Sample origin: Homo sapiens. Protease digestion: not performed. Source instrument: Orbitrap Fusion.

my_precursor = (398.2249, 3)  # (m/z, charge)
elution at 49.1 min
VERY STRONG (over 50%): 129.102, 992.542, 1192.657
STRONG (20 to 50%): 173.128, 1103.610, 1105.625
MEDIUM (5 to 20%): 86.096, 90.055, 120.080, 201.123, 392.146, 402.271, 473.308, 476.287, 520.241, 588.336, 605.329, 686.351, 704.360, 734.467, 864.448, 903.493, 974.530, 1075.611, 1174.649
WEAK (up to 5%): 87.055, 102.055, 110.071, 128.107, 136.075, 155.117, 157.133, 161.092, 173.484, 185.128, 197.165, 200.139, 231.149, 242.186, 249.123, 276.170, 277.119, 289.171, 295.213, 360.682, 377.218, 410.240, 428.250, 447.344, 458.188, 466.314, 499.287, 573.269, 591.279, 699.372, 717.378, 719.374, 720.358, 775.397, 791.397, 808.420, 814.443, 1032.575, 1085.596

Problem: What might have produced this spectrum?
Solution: SLKFEDAKLAA - high, 99%

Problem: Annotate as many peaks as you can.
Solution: 992.542 = y9 | 1192.657 = p | 173.128 = a2 | 1105.625 = y10 | 1103.610 = b10 | 86.096 = imm(L/I) | 120.080 = imm(F) | 1075.611 = a10 | 974.530 = y9-H2O | 588.336 = y6 | 473.308 = y5 | 605.329 = b5 | 476.287 = b4 | 201.123 = b2 | 402.271 = y4 | 392.146 = int(FED) | 90.055 = y1 | 864.448 = y8 | 520.241 = int(KFED) | 161.092 = y2 | 428.250 = int(DAKL) | 720.358 = b6 | 1032.575 = b9 | 200.139 = int(AK) | 1085.596 = b10-H2O | 791.397 = b7 | 360.682 = b6++ | 277.119 = int(FE) | 102.055 = imm(E) | 157.133 = int(LA-CO) | 242.186 = int(LK) | 185.128 = int(LA) | 717.378 = y7 | 249.123 = int(FE-CO) | 699.372 = y7-H2O | 276.170 = int(KF)

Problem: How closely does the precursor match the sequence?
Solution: Compared with the calculated m/z (398.2239), the error amounts to +2.5 ppm.

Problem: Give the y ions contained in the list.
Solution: y1, y2, y4, y5, y6, y7, y8, y9 and y10.

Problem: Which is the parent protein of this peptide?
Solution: Calpastatin (CAST, P20810), residues 527 to 537.